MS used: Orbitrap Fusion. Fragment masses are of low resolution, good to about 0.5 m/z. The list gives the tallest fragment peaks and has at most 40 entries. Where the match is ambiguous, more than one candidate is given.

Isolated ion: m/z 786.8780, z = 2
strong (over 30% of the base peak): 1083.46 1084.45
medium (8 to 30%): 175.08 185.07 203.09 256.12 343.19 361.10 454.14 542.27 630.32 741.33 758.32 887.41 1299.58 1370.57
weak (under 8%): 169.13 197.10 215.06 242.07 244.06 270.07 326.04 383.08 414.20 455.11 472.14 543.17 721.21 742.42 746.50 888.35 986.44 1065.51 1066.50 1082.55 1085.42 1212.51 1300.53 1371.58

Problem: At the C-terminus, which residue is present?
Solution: Lysine, K.

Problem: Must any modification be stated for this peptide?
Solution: Yes, it carries a heavy SILAC label on K15.

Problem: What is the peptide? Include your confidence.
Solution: TTASEPVEQSEATSK[Label:13C(6)15N(2)] [0.99]

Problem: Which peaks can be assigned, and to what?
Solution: {"242.07": "y2", "343.19": "y3", "414.20": "y4", "630.32": "y6", "758.32": "y7", "887.41": "y8", "986.44": "y9", "1083.46": "y10", "542.27": "y10^2", "1299.58": "y12", "1370.57": "y13", "203.09": "b2", "361.10": "b4", "326.04": "y3-NH3", "741.33": "y7-NH3", "1065.51": "y10-H2O", "185.07": "b2-H2O", "256.12": "b3-H2O", "472.14": "b5-H2O", "175.08": "a2", "888.35": "y8 isotope", "1084.45": "y10 isotope", "1300.53": "y12 isotope", "1371.58": "y13 isotope"}

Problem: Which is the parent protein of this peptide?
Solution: Pre-mRNA-splicing regulator WTAP (WTAP, Q15007), residues 254 to 268.

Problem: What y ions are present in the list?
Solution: y2, y3, y4, y6, y7, y8, y9, y10, y12 and y13.

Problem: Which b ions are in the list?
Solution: b2 and b4.

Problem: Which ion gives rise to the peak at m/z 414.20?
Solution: Ion y4 is the peak at m/z 414.20: the last 4 residues (ATSK), charge 1+.